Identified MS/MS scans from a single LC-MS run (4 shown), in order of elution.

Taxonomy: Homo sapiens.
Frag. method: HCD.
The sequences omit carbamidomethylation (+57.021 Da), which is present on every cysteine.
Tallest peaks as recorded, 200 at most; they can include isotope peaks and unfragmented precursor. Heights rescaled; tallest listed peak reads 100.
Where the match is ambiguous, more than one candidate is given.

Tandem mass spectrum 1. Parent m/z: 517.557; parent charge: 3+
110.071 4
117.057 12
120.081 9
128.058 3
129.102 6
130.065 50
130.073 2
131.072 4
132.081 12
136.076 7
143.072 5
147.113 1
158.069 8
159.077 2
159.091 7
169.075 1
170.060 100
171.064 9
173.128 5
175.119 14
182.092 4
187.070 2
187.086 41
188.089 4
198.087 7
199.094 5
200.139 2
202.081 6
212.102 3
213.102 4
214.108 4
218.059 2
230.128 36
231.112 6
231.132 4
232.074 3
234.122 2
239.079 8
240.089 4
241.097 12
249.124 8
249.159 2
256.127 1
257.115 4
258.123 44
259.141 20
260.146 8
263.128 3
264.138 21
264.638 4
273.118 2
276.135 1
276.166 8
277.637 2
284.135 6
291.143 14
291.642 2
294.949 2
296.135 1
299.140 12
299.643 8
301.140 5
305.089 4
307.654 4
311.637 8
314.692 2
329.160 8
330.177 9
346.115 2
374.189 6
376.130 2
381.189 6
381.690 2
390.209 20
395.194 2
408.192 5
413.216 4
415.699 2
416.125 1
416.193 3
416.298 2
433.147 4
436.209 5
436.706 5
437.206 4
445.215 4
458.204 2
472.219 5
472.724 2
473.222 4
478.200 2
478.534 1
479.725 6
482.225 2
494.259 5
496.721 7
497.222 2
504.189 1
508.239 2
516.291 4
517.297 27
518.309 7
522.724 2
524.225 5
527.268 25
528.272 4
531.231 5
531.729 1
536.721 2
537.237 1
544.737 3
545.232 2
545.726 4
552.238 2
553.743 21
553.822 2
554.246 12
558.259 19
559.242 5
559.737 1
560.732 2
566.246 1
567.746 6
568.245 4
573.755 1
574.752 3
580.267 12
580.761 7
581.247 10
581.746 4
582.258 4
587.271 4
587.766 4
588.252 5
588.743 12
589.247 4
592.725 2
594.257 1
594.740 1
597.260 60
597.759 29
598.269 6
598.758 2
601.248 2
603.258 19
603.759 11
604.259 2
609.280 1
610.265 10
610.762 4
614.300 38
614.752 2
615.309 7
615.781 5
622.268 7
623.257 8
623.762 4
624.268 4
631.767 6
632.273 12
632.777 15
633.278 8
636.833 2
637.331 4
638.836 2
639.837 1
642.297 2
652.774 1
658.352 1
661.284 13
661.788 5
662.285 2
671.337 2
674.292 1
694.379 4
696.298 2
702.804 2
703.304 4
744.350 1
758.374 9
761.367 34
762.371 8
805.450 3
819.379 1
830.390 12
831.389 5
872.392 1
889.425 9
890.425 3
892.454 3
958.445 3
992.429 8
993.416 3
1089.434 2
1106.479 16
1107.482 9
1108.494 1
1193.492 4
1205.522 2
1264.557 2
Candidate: [+43.0058]-WASNCQFSHNTR (prob. 99%)
Calculated mass: 1549.6481 Da
Protein: Glioma pathogenesis-related protein 1 (GLIPR1, P48060)
Protein positions: 71-82
Neutral mass: 1549.649 Da
Explained peaks: Imm-H at 110.071, Imm-F at 120.081, y2-NH3^2 at 130.073, Imm-W at 159.091, y1 at 175.119, y2-NH3 at 259.141, y2-NH3 iso1 at 260.146, y4^2 at 264.138, y4^2 iso1 at 264.638, internal ASN at 273.118, y2 at 276.166, y5-NH3^2 at 299.140, y5-NH3^2 iso1 at 299.643, y5^2 at 307.654, y6^2 at 381.189, y6^2 iso1 at 381.690, y3 at 390.209, internal ASNC at 433.147, y7-H2O^2 at 436.209, y7-NH3^2 at 436.706, y7-NH3^2 iso1 at 437.206, y7^2 at 445.215, y4 at 527.268, y4 iso1 at 528.272, y9^2 at 582.258, y5 at 614.300, y5 iso1 at 615.309, y11-NH3^2 at 652.774, y11^2 at 661.284, y11^2 iso1 at 661.788, y11^2 iso2 at 662.285, y6 at 761.367, y6 iso1 at 762.371, y7-NH3 at 872.392, y7 at 889.425, y7 iso1 at 890.425

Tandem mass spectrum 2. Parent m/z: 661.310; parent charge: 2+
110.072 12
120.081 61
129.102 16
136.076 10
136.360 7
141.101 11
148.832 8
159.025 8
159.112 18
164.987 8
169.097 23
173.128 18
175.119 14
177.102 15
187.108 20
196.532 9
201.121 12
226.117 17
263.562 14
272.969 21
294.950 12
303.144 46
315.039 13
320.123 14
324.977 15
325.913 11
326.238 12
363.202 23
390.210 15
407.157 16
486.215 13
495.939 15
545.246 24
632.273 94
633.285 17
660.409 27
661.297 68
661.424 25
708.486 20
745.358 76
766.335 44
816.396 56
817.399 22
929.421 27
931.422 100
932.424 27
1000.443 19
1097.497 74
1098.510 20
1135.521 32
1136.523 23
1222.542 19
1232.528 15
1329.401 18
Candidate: VSGFDALSNGAHF (prob. 99%)
Calculated mass: 1320.6099 Da
Protein: Glioma pathogenesis-related protein 1 (GLIPR1, P48060)
Protein positions: 159-171
Neutral mass: 1320.605 Da
Explained peaks: Imm-H at 110.072, Imm-F at 120.081, a2 at 159.112, b2-H2O at 169.097, internal LS-CO at 173.128, b2 at 187.108, internal LS at 201.121, b3-H2O at 226.117, y2 at 303.144, internal GFD at 320.123, internal SGFD at 407.157, y5 at 545.246, y6 at 632.273, y7 at 745.358, y8 at 816.396, y8 iso1 at 817.399, y9 at 931.422, y9 iso1 at 932.424, y11 at 1135.521, y11 iso1 at 1136.523, y12 at 1222.542

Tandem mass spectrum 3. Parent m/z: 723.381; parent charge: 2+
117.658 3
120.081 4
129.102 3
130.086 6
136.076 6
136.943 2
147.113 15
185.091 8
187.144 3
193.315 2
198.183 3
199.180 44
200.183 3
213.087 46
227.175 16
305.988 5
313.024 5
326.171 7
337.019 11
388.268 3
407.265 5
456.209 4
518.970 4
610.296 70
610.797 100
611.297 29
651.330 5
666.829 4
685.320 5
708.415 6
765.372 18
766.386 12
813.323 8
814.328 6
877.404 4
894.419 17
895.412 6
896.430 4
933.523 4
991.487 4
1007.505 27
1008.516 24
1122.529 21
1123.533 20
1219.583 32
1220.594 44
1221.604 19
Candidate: ILPDIENEDFIK (prob. 99%)
Calculated mass: 1444.7450 Da
Protein: Glioma pathogenesis-related protein 1 (GLIPR1, P48060)
Protein positions: 24-35
Neutral mass: 1444.747 Da
Explained peaks: Imm-F at 120.081, y1-H2O at 129.102, y1-NH3 at 130.086, y1 at 147.113, internal PD-CO at 185.091, a2 at 199.180, a2 iso1 at 200.183, internal PD at 213.087, b2 at 227.175, internal LPD at 326.171, y3 at 407.265, y10^2 at 610.296, y10^2 iso1 at 610.797, y10^2 iso2 at 611.297, y5 at 651.330, y6 at 765.372, y7 at 894.419, y8 at 1007.505, y8 iso1 at 1008.516, y9 at 1122.529, y9 iso1 at 1123.533, y10 at 1219.583, y10 iso1 at 1220.594, y10 iso2 at 1221.604

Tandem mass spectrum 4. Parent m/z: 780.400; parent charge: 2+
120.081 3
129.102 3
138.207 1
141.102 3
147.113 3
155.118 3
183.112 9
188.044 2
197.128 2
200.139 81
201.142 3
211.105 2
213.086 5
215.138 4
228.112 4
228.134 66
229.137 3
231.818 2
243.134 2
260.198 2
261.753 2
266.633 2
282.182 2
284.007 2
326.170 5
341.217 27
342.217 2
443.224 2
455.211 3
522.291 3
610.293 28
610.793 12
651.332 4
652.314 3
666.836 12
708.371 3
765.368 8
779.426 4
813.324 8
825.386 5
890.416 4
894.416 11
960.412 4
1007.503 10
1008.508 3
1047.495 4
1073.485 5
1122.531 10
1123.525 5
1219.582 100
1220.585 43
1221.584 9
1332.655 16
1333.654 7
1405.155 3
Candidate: NILPDIENEDFIK (prob. 99%)
Calculated mass: 1558.7879 Da
Protein: Glioma pathogenesis-related protein 1 (GLIPR1, P48060)
Protein positions: 23-35
Neutral mass: 1558.785 Da
Explained peaks: Imm-F at 120.081, y1-H2O at 129.102, y1 at 147.113, a2 at 200.139, a2 iso1 at 201.142, b2-NH3 at 211.105, internal PD at 213.086, internal IE-CO at 215.138, b2 at 228.134, b2 iso1 at 229.137, internal IE at 243.134, y2 at 260.198, internal LPD at 326.170, b3 at 341.217, internal PDIE at 455.211, y4 at 522.291, y10^2 at 610.293, y10^2 iso1 at 610.793, y5 at 651.332, y11^2 at 666.836, y6 at 765.368, y7 at 894.416, y8 at 1007.503, y8 iso1 at 1008.508, y9 at 1122.531, y9 iso1 at 1123.525, y10 at 1219.582, y10 iso1 at 1220.585, y10 iso2 at 1221.584, y11 at 1332.655, y11 iso1 at 1333.654